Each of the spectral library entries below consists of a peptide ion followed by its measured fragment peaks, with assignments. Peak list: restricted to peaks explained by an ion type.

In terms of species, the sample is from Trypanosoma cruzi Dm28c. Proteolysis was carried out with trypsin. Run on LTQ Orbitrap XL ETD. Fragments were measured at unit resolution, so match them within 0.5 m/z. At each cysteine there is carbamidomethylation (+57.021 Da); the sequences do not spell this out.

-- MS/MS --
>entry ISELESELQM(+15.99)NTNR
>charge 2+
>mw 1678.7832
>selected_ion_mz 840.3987
504.29  24 y4
554.25  12 b5-H2O
572.21  13 b5
641.29  11 b6-H2O
651.22  75 y5
652.30  17 y5 M+1
762.27  25 y6-NH3
770.28  19 b7-H2O
779.28  100 y6
780.30  28 y6 M+1
788.28  27 b7
875.33  11 y7-NH3
883.44  11 b8-H2O
892.34  58 y7
893.41  22 y7 M+1
901.42  19 b8
1021.41  29 y8
1022.45  12 y8 M+1
1029.43  14 b9
1108.47  67 y9
1109.40  25 y9 M+1
1176.47  14 b10
1220.46  12 y10-NH3
1237.45  27 y10
1238.44  15 y10 M+1
Confidence in the match: secure, 99%